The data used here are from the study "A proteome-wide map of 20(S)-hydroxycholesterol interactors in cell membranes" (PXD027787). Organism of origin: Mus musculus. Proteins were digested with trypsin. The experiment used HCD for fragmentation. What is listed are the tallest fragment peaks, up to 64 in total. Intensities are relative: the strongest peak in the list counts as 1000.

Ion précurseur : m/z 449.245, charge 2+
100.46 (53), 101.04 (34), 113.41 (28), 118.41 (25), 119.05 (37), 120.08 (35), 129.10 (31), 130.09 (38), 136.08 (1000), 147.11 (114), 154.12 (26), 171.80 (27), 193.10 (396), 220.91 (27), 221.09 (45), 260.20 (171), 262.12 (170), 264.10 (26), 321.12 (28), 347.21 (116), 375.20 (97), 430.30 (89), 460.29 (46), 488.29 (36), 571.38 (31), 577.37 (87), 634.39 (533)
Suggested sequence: [+43.0058]-GYGFGLIK, 85%
Monoisotopic mass: 896.4756 Da
Share of listed intensity explained: 86%
Bond coverage: 6 of 7
Stretches of unproven order: G5-L6
Fragment matches: 101.04 (b1) | 120.08 (Imm-F) | 129.10 (y1-18) | 130.09 (y1-17) | 136.08 (Imm-Y) | 147.11 (y1) | 193.10 (internal YG-28) | 221.09 (internal YG) | 260.20 (y2) | 262.12 (internal GFG) | 264.10 (b2) | 321.12 (b3) | 375.20 (internal GFGL) | 430.30 (y4) | 577.37 (y5) | 634.39 (y6)